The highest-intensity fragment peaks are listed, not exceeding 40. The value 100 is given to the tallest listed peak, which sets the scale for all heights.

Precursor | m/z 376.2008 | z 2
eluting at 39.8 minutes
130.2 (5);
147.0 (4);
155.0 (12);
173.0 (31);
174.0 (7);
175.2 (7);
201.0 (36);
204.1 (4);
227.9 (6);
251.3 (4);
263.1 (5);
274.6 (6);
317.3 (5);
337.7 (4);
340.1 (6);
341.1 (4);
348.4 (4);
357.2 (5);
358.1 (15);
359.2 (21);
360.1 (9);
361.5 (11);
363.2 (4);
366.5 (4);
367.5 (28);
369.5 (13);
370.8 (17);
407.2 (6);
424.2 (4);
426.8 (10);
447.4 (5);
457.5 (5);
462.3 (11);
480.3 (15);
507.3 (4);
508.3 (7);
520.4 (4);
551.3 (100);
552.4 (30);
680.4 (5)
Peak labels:
- y1-NH3+, 130.2
- y1+, 147.0
- a2+, 173.0
- b2+, 201.0
- y2+, 204.1
- y3+, 317.3
- prec-H2O++, 367.5
- a4+, 407.2
- y4-H2O+, 462.3
- y4+, 480.3
- y5+, 551.3
- y5+ iso1, 552.4
- y6+, 680.4
Best hit: AEAYLGK (99%)
Elemental formula: C34H54N8O11 | Intensity explained: 58% | Bond coverage: 6 of 6 | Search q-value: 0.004 | Precursor neutral mass: 750.387 Da

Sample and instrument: Organism: Homo sapiens. Protease: trypsin. Fragmentation by CID; spectra measured on LTQ Orbitrap Velos. Fragments were measured at unit resolution, so match them within 0.5 m/z.